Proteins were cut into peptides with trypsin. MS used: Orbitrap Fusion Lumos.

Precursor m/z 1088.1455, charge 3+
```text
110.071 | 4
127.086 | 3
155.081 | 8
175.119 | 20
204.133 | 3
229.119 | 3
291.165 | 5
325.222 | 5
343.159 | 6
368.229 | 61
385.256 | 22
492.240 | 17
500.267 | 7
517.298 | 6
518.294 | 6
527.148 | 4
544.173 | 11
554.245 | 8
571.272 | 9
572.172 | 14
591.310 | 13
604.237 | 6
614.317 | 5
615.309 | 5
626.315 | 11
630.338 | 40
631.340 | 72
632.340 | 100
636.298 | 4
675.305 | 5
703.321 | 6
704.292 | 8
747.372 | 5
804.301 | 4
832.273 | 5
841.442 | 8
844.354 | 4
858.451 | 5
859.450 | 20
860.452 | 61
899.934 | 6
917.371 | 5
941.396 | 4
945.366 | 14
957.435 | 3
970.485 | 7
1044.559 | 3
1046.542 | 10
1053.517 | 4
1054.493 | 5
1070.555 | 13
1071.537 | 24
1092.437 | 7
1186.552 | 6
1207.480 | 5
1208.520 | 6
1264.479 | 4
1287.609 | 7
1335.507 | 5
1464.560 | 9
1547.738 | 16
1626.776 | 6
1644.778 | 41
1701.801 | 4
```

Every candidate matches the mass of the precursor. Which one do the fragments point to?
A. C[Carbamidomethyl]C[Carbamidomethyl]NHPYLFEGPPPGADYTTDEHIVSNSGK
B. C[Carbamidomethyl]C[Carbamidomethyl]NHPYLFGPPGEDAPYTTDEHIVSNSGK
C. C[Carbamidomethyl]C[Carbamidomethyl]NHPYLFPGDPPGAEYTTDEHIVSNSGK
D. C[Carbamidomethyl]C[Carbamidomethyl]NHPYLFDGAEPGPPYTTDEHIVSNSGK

Answer: D
Matched ions (b and y): 12 for A, 13 for B, 12 for C and 21 for D.

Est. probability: 0.98
Peak identities: y2 = 204.133, y3 = 291.165, y5 = 492.240, y6 = 591.310, y8 = 841.442, y9 = 970.485, y11 = 1186.552, y12 = 1287.609, y14 = 1547.738, y15 = 1644.778, y16 = 1701.801, y17++ = 899.934, b4 = 572.172, b6 = 832.273, b7 = 945.366, b8 = 1092.437, b9 = 1207.480, b9++ = 604.237, b10 = 1264.479, b11 = 1335.507, b12 = 1464.560, y15-H2O = 1626.776, a4 = 544.173, a7 = 917.371, internal-PYLFD = 636.298, immonium H = 110.071